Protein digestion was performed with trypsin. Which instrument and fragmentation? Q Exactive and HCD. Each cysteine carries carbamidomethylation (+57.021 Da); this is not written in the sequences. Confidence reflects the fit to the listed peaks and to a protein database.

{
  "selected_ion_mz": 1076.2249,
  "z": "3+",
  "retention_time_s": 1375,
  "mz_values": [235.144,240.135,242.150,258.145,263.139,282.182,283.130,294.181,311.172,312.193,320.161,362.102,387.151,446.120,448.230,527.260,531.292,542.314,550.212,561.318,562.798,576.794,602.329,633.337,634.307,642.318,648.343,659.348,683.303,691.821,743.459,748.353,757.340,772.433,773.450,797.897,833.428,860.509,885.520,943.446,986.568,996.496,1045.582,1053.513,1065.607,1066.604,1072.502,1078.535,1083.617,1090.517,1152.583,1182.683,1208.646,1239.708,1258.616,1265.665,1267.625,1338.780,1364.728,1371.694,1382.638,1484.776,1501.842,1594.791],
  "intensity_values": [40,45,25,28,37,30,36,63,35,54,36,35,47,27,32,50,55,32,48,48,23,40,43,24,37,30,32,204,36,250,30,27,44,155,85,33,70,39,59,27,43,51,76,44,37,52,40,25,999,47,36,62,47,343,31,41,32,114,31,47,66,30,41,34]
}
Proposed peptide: VLPAAAHLSGQYGVDDMYVGVPTIIGAGGIER [firm]
Monoisotopic mass: 3225.6492 Da | Backbone bonds with an ion: 17 of 31 | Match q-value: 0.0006
Fragment ions: 531.292 = y5; 602.329 = y6; 659.348 = y7; 772.433 = y8; 885.520 = y9; 986.568 = y10; 1083.617 = y11; 542.314 = y11^2+; 1182.683 = y12; 1239.708 = y13; 1338.780 = y14; 1501.842 = y15; 860.509 = b9; 1045.582 = b11; 1208.646 = b12; 1265.665 = b13; 633.337 = b13^2+; 1364.728 = b14; 1594.791 = b16; 797.897 = b16^2+; 642.318 = y7-NH3; 1065.607 = y11-H2O; 1066.604 = y11-NH3; 235.144 = int YV-CO; 240.135 = int PAA; 242.150 = int IGA; 258.145 = int LSG; 263.139 = int YV; 282.182 = int LPA; 294.181 = int PTI-H2O; 311.172 = int PAAA; 312.193 = int PTI; 320.161 = int YGV; 362.102 = int DDM; 387.151 = int GVDD; 448.230 = int PAAAH; 561.318 = int PAAAHL